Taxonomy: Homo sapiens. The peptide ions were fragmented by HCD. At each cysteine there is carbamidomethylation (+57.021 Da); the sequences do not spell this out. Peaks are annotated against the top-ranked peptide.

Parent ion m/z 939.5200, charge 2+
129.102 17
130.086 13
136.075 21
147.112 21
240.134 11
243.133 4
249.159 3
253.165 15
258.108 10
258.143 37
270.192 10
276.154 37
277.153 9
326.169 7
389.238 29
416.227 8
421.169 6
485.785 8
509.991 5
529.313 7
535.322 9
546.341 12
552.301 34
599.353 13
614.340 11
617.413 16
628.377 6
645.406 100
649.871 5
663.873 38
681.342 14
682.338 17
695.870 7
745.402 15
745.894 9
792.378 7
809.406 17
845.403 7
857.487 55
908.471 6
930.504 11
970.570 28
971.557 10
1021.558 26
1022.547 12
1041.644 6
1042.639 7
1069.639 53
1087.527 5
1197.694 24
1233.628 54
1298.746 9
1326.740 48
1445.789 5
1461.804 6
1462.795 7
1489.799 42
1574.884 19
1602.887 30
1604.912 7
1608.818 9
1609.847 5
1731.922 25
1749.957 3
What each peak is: b5 = 645.406 | b7 = 857.487 | y10 = 1233.628 | b9 = 1069.639 | b11 = 1326.740 | b12 = 1489.799 | b11^2+ = 663.873 | y2 = 276.154 | y2-H2O = 258.143 | y4 = 552.301 | b13 = 1602.887 | y3 = 389.238 | b8 = 970.570 | y8 = 1021.558 | b14 = 1731.922 | b10 = 1197.694 | imm Y = 136.075 | y1 = 147.112 | a13 = 1574.884 | y1-H2O = 129.102 | internal PDLVQE = 682.338 | y6 = 809.406 | a5 = 617.413 | b2-NH3 = 253.165 | b12^2+ = 745.402 | y5 = 681.342 | y1-NH3 = 130.086 | b10^2+ = 599.353 | b4 = 546.341 | b2 = 270.192 | internal QE = 258.108 | a11 = 1298.746 | internal YL = 277.153 | b9^2+ = 535.322 | b8^2+ = 485.785 | b3-NH3 = 416.227 | internal PDL = 326.169 | y6-NH3 = 792.378 | b4-NH3 = 529.313 | a12 isotope = 1462.795 | a9 isotope = 1042.639 | internal QEY = 421.169 | a9 = 1041.644 | y7 = 908.471 | a12 = 1461.804 | b5-NH3 = 628.377 | y12 = 1445.789 | internal IE = 243.133 | internal YL-CO = 249.159
Best hit: IRYLVPDLVQEYIEK
Probability: 0.99
Chemical formula: C88H140N20O25
Monoisotopic mass: 1877.0299 Da
Mass error: -2.3 ppm
Intensity explained: 90%
Protein: Nicotinamide/nicotinic acid mononucleotide adenylyltransferase 1 (NMNAT1, Q9HAN9)
Residues: 236-250
Organism: Homo sapiens
Neutral mass: 1877.025 Da
Residues whose order the peaks leave open: I1-R2, P6-D7